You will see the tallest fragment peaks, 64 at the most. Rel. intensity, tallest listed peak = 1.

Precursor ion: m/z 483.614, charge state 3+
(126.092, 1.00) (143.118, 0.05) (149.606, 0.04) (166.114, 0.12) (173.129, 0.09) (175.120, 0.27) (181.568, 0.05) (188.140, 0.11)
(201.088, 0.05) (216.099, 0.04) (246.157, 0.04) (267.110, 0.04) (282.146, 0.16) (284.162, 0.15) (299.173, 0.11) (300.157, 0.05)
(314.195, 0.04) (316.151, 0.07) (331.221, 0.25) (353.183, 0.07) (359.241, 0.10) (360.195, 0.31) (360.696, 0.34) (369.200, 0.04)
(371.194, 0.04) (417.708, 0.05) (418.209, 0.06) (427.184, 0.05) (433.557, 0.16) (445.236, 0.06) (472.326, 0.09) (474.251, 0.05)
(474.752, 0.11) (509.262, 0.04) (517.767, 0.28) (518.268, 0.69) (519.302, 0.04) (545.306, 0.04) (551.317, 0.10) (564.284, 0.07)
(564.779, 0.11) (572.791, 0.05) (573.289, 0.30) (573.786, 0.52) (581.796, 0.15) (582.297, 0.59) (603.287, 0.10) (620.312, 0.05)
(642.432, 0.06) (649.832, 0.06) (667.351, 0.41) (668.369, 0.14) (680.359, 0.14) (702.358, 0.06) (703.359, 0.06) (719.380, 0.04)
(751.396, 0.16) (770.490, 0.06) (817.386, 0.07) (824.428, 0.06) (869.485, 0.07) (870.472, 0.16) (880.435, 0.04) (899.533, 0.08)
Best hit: LK[Acetyl]EHEQK[Acetyl]LLAR (prob. 40%)
Precursor neutral mass: 1447.820 Da
Peak identities:
  126.092 Imm-K(ac)-NH3
  175.120 y1
  668.369 y10^2
  359.241 y3
  472.326 y4
  899.533 y7
  770.490 y6
  642.432 y5
  143.118 Imm-K(ac)
  246.157 y2

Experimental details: The sample derives from Saccharomyces cerevisiae. Protease for the digest: trypsin. Precursors were fragmented using HCD; instrument: Orbitrap Eclipse.